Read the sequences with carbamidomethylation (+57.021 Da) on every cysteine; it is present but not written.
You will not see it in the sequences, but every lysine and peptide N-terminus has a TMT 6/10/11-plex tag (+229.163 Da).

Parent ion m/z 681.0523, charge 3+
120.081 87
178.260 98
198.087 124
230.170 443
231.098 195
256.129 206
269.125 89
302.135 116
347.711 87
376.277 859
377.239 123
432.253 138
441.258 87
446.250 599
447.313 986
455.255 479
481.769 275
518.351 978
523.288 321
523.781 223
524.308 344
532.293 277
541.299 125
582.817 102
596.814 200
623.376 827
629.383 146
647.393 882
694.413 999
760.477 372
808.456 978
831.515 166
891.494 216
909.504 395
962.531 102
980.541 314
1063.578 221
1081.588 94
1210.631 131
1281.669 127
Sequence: FFVANTATEALEAAK
Assignment confidence: 0.99
Mods: only the fixed ones
Calculated mass: 2040.1297 Da
Mass error: +2.6 ppm
Share of listed intensity explained: 75%
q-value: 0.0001
Matched peaks: 694.413 is b4; 447.313 is y2; 808.456 is b5; 518.351 is y3; 647.393 is y4; 376.277 is y1; 623.376 is b3; 230.170 is tag ion; 909.504 is b6; 760.477 is y5; 524.308 is b2; 980.541 is b7; 1063.578 is b8-H2O; 891.494 is b6-H2O; 231.098 is int(TE); 831.515 is y6; 629.383 is y4-H2O; 1210.631 is b9; 1281.669 is b10; 377.239 is b1; 302.135 is int(ATE); 962.531 is b7-H2O; 1081.588 is b8; 120.081 is Imm-F

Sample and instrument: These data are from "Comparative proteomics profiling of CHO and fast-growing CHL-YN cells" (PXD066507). The specimen is from Cricetulus griseus. Conditions of this sample: tmt channels: CHO-K1-IgG cells, CHL-YN-IgG cells, lung tissue (triplicates); fraction: 24. The peptides come from proteins digested with trypsin. Instrument: Orbitrap Fusion Lumos; fragmentation: HCD.